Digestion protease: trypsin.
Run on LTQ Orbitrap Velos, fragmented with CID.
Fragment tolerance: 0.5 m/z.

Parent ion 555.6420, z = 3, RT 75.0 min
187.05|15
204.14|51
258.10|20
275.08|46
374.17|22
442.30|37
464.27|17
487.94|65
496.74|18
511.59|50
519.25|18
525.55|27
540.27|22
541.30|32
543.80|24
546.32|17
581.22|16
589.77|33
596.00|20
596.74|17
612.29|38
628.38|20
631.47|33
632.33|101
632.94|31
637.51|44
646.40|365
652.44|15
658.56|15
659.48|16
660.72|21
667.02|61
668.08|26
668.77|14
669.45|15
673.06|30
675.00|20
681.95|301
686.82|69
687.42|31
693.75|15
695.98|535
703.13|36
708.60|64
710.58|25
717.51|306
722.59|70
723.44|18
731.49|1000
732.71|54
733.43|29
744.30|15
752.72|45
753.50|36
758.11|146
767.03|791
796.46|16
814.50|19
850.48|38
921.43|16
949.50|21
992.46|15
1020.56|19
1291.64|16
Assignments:
| m/z | ion |
|---|---|
| 204.14 | y2 +AN |
| 275.08 | y3 +A |
| 374.17 | y4 +V |
| 612.29 | y11++ |
| 442.30 | b4 |
| 541.30 | b5 +V |
| 814.50 | b7 +SW |
| 589.77 | b10++ +VHQ |
| 646.40 | b11++ +I |
| 695.98 | b12++ +V |
| 731.49 | b13++ +A |
| 767.03 | b14++ +A |
| 637.51 | b11-H2O++ |
| 722.59 | b13-H2O++ |
| 758.11 | b14-H2O++ |
Possible identities:
* VTQLVSWVHQIVAAN [99%]
Elemental formula: C76H121N21O21
Share of listed intensity explained: 62%
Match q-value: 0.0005